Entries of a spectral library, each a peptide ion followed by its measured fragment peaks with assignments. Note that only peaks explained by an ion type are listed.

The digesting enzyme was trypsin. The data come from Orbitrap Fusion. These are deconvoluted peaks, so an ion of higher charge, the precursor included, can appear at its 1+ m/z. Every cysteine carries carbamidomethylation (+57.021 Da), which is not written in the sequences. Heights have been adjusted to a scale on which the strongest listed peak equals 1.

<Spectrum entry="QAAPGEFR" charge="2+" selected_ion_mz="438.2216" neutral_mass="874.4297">
<mzs>101.071 102.055 120.081 158.093 172.108 175.119 182.093 200.103 253.130 254.112 322.187 429.215 429.717 508.253 605.302 676.339</mzs>
<intensities>0.17 0.07 0.13 0.25 0.12 0.40 0.36 0.09 0.15 0.07 0.28 0.10 0.12 0.22 1.00 0.22</intensities>
<ann>"a1" "immonium E" "immonium F" "y1-NH3" "a2" "y1" "b2-H2O" "b2" "b3-H2O" "b3-NH3" "y2" "p-H2O++" "p-NH3++" "y4" "y5" "y6"</ann>
</Spectrum>
ID confidence: 0.99

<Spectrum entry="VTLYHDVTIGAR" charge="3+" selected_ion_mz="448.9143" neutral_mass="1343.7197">
<mzs>110.072 136.076 173.129 175.119 201.124 303.179 416.259 517.313 616.376 731.405 868.462</mzs>
<intensities>1.00 0.82 0.58 0.60 0.32 0.51 0.27 0.36 0.44 0.74 0.88</intensities>
<ann>"immonium H" "immonium Y" "a2" "y1" "b2" "y3" "y4" "y5" "y6" "y7" "y8"</ann>
</Spectrum>
ID confidence: 0.99

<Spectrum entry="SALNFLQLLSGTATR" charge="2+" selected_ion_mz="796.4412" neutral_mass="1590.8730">
<mzs>120.081 131.081 159.077 228.134 262.116 272.160 386.203 488.248 505.273 515.259 533.267 592.305 705.387 818.472 946.532 1059.616</mzs>
<intensities>0.41 0.15 0.08 0.31 0.09 0.12 0.18 0.13 0.31 0.09 0.12 0.65 0.92 0.76 1.00 0.50</intensities>
<ann>"immonium F" "a2" "b2" "int LN" "int NF" "b3" "b4" "y5-NH3" "y5" "b5-H2O" "b5" "y6" "y7" "y8" "y9" "y10"</ann>
</Spectrum>
ID confidence: 0.99